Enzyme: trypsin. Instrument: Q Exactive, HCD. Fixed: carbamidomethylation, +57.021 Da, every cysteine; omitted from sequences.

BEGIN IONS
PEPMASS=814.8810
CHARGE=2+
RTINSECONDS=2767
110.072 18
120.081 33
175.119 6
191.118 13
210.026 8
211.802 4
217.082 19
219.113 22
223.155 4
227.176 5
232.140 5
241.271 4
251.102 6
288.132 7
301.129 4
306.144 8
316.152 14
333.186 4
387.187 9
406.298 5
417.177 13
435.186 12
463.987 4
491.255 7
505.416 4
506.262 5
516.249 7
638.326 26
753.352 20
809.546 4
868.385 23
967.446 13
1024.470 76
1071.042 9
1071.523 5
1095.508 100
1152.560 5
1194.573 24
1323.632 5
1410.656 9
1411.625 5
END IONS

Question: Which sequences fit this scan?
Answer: FASEVAGVDDFGTTGR
Conf.: 0.99

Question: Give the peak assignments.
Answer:
y1	175.119
y2	232.140
y3	333.186
y5	491.255
y6	638.326
y7	753.352
y8	868.385
y9	967.446
y10	1024.470
y11	1095.508
y12	1194.573
y13	1323.632
y14	1410.656
b2	219.113
b3	306.144
b4	435.186
b3-H2O	288.132
b4-H2O	417.177
b5-H2O	516.249
a2	191.118
int SE	217.082
int SEV	316.152
int ASEV	387.187
F immonium	120.081

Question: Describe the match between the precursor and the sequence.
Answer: Using the theoretical m/z of 814.8812, one obtains an error of -0.2 ppm.

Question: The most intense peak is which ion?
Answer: The ion observed at m/z 1095.508 is y11. It represents the last 11 residues (AGVDDFGTTGR), charge 1+.